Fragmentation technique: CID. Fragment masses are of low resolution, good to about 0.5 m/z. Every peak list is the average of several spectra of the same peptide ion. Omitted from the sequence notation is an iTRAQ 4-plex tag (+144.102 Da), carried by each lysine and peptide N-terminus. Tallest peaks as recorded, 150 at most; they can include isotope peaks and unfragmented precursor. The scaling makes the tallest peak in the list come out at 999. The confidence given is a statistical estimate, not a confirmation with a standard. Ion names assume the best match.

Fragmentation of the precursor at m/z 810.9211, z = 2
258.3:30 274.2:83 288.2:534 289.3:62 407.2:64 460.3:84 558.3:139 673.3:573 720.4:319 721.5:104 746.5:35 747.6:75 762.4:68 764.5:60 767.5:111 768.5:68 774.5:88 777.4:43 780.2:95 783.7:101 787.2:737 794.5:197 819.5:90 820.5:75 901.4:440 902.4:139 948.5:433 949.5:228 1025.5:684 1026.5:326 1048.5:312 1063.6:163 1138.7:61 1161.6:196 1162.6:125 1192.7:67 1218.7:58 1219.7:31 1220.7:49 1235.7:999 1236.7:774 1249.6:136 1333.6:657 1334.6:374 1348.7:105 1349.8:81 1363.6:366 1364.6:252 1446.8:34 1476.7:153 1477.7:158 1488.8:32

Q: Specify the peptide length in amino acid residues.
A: A total of 13 residues.

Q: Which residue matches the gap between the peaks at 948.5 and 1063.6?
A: Spacing 115.1 -> aspartate (D), residue mass 115.0.

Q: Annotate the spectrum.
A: 258.3 -> b1, 288.2 -> y2, 460.3 -> y4, 558.3 -> b4, 673.3 -> b5, 720.4 -> y6, 721.5 -> y6 13C, 774.5 -> a6, 819.5 -> y7, 901.4 -> b7, 902.4 -> b7 13C, 948.5 -> y8, 949.5 -> y8 13C, 1048.5 -> b8, 1063.6 -> y9, 1161.6 -> b9, 1162.6 -> b9 13C, 1192.7 -> y10, 1218.7 -> b10, 1219.7 -> b10 13C, 1249.6 -> y11, 1333.6 -> b11, 1334.6 -> b11 13C, 1363.6 -> y12, 1364.6 -> y12 13C, 1446.8 -> b12

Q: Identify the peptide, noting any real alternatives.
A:
* INGEDEVFIGDIR (0.99)

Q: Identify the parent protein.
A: Uncharacterized protein At2g37660, chloroplastic (At2g37660, O80934), residues 118 to 130.

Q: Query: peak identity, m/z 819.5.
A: At m/z 819.5: y7, corresponding to the last 7 residues (VFIGDIR), charge 1+.